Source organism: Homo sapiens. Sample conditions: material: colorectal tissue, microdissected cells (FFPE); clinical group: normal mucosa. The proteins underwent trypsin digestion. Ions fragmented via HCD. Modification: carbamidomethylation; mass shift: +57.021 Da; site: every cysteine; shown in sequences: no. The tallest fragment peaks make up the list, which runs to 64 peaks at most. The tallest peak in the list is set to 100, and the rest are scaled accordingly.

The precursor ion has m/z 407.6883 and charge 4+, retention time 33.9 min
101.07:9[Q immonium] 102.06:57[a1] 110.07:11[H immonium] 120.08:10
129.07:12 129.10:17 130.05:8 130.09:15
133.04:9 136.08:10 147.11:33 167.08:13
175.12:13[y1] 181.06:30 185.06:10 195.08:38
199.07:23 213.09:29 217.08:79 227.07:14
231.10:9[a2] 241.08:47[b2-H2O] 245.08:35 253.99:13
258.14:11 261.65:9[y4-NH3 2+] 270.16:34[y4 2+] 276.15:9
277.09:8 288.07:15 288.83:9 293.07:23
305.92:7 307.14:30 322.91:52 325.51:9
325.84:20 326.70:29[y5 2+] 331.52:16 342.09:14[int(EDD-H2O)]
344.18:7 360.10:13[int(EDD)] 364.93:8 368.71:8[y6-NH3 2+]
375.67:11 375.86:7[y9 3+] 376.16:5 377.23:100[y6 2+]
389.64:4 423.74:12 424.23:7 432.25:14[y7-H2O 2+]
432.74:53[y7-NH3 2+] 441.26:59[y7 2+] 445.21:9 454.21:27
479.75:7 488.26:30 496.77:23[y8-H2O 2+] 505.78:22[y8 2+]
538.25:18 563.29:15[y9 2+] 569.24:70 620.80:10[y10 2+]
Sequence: EEEDDEQTLHRAR
Confidence in the match: very strong
Theoretical neutral mass: 1626.7234 Da | Precursor mass error: +0.4 ppm | Bonds covered: 8 of 12 | Protein match: Immunoglobulin-binding protein 1 (IGBP1, P78318) | Organism: Homo sapiens | Order not fixed by the main ion series: H10-A12